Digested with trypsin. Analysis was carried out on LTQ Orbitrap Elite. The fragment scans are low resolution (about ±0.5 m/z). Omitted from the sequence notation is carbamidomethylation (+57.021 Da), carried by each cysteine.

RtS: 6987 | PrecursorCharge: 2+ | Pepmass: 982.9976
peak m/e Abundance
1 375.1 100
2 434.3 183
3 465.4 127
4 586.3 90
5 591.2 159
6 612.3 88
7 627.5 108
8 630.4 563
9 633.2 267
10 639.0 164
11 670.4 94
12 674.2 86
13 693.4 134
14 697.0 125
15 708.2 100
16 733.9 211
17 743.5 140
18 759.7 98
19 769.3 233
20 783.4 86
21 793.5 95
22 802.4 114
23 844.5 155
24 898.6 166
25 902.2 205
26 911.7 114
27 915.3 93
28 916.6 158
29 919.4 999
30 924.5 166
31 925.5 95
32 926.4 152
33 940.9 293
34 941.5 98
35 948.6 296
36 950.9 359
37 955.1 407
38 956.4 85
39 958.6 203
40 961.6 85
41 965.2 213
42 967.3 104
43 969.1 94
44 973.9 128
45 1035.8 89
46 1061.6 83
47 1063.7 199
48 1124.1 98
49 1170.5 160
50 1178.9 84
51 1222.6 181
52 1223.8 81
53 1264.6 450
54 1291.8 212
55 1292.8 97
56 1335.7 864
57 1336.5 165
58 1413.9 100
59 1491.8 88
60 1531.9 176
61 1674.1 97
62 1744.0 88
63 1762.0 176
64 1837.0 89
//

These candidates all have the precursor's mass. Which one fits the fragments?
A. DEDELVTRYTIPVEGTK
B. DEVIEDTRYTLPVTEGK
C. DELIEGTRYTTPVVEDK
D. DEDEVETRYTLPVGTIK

Answer: B
b and y ions matched to peaks: 12 for A, 14 for B, 2 for C and 3 for D.

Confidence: confident, 99%
Peak labels: 434.3 (y4), 586.3 (b5), 630.4 (y6), 633.2 (y11^2), 743.5 (y7), 802.4 (b7), 844.5 (y8), 941.5 (b8-NH3), 958.6 (b8), 973.9 (p-H2O^2), 1222.6 (b10), 1223.8 (b10+i), 1264.6 (y11), 1335.7 (b11), 1336.5 (b11+i), 1531.9 (b13), 1744.0 (b15-H2O), 1762.0 (b15)